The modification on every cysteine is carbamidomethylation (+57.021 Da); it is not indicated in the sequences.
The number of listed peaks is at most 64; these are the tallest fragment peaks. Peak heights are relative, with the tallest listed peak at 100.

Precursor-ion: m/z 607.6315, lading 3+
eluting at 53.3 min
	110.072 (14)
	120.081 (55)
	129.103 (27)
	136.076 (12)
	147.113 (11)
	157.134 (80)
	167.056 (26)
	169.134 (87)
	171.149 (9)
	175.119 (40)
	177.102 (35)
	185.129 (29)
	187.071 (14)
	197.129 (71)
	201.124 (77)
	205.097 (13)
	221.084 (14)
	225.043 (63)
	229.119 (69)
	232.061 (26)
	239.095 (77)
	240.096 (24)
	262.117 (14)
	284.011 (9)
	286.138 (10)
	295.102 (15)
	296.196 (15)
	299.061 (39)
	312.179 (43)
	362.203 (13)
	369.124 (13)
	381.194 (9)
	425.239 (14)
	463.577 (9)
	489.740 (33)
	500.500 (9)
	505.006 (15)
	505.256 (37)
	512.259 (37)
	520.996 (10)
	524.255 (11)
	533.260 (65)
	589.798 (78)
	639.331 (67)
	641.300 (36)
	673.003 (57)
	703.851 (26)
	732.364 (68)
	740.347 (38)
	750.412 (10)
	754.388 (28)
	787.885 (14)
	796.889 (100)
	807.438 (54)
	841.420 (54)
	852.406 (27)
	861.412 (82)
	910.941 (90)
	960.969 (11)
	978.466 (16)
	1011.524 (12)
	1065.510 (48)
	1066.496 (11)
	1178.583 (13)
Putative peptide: VEEGEVLSHSLEAEHR
How sure: 99%
Modifications: none
Formula: C76H121N23O29
Calculated mass: 1819.8701 Da
Error: +1.4 ppm
Intensity explained: 52%
Bond coverage: 14 of 15
What each peak is: 110.072 [Imm-H] | 175.119 [y1] | 187.071 [int(EG)] | 201.124 [a2] | 229.119 [b2] | 286.138 [int(GEV)] | 312.179 [y2] | 489.740 [y8++] | 512.259 [y4] | 524.255 [y9-H2O++] | 533.260 [y9++] | 589.798 [y10++] | 639.331 [y11++] | 641.300 [y5] | 703.851 [y12++] | 732.364 [y13++] | 754.388 [y6] | 787.885 [y14-H2O++] | 796.889 [y14++] | 841.420 [y7] | 852.406 [y15-H2O++] | 861.412 [y15++] | 910.941 [p++] | 978.466 [y8] | 1065.510 [y9] | 1178.583 [y10]

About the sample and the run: Sample organism: Homo sapiens. Ion dissociation was performed by HCD.